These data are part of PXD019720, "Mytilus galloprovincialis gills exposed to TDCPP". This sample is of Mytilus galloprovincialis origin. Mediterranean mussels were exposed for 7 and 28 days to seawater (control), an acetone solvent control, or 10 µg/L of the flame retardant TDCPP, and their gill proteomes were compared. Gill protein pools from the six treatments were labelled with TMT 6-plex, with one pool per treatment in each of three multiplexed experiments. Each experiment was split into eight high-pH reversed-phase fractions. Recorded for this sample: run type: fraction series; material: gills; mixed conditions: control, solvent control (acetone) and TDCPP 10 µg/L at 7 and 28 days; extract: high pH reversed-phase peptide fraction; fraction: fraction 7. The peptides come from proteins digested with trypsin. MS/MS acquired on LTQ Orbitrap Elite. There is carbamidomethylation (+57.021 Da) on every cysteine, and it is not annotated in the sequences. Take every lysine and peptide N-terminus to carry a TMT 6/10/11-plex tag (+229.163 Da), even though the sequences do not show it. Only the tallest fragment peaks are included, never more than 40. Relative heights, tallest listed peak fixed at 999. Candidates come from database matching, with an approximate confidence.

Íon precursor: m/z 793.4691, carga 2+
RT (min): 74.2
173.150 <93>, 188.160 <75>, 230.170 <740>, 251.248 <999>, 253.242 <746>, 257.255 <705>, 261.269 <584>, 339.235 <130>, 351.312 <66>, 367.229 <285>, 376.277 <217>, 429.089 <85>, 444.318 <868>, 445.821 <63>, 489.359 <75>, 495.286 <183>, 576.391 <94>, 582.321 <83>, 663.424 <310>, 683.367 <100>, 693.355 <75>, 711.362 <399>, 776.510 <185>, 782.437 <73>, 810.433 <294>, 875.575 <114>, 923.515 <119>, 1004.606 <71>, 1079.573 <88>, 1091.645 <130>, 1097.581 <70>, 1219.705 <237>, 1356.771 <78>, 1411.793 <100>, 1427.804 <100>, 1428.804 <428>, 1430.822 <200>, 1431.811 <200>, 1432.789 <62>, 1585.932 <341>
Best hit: HQSEVISSLK, very strong, 99%
Elemental formula: C64[13C]8H122N16[15N]2O21; Mass error: -0.3 ppm; Intensity explained: 45%; Bond coverage: 9 of 9; Source protein: Rootletin (MGAL_10B030738, A0A8B6DTX0); Measured neutral mass: 1584.924 Da; Order not shown by the fragments: none
Peak labels: 230.170 = intact tag, 339.235 = a1, 367.229 = b1, 376.277 = y1, 489.359 = y2, 495.286 = b2, 576.391 = y3, 582.321 = b3, 663.424 = y4, 683.367 = a4, 693.355 = b4-H2O, 711.362 = b4, 776.510 = y5, 782.437 = a5, 810.433 = b5, 875.575 = y6, 923.515 = b6, 1004.606 = y7, 1079.573 = b8-H2O, 1091.645 = y8, 1097.581 = b8, 1219.705 = y9, 1585.932 = prec